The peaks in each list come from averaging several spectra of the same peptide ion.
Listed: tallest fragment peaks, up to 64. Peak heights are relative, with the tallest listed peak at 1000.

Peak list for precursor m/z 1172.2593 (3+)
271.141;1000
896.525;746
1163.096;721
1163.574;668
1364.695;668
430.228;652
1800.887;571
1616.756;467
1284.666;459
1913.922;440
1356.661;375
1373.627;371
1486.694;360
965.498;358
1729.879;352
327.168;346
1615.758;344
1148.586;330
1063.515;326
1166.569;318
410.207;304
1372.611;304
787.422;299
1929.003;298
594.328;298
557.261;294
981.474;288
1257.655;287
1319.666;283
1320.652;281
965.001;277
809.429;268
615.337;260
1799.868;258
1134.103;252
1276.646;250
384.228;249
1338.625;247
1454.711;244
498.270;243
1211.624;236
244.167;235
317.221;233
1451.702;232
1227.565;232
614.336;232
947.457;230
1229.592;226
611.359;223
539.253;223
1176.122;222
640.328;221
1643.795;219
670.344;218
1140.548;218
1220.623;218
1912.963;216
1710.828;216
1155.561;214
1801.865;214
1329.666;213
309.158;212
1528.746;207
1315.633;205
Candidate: GNVINLSLGFSHPVDHQLPAGITAEC(+57.02)PTQTEIV (90%)
Modified residues: carbamidomethylation on C26 | Bonds covered: 8 of 32 | Species: Escherichia coli | Residues whose order the peaks leave open: G1-V3, S7-L18, P19-I22, T23-E25, P27-V33
Peak identities:
271.141 b3
309.158 internal PTQ-H2O
327.168 internal PTQ
384.228 b4
498.270 b5
557.261 internal PTQTE
594.328 b6-NH3
611.359 b6
670.344 internal PTQTEI
787.422 y7
947.457 y8
965.001 b18^2
965.498 b18^2 13C
1134.103 b22^2
1166.569 precursor-NH3^3
1176.122 b23-NH3^2
1211.624 b24-NH3^2
1284.666 b25^2
1315.633 y24-NH3^2
1319.666 b13-NH3
1320.652 b13-NH3 13C
1364.695 b26^2
1454.711 b28-H2O^2
1929.003 b18

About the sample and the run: Species sampled: Escherichia coli. Fragmented by HCD.